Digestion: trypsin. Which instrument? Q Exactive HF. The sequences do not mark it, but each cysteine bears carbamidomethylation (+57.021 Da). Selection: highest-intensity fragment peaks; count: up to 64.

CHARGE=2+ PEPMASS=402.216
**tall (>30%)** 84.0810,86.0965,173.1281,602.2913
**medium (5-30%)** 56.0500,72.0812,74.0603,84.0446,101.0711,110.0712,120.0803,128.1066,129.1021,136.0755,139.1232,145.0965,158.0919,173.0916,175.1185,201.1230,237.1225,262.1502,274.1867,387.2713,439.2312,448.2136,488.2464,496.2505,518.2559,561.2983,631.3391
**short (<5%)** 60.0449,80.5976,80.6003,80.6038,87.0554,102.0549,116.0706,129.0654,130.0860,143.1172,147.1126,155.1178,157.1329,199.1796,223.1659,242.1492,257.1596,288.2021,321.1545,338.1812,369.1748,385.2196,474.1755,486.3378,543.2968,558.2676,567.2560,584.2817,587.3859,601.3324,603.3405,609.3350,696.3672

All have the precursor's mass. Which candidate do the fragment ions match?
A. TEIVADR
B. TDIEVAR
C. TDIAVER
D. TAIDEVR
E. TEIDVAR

Final answer: D, TAIDEVR.

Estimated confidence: 0.85
Matched peaks: [(72.08, "immonium V"), (74.06, "a1"), (84.04, "immonium E-H2O"), (86.10, "immonium L/I"), (102.05, "immonium E"), (145.10, "a2"), (158.09, "y1-NH3"), (173.09, "b2"), (175.12, "y1"), (257.16, "y2-NH3"), (274.19, "y2"), (385.22, "y3-H2O"), (518.26, "y4"), (631.34, "y5")]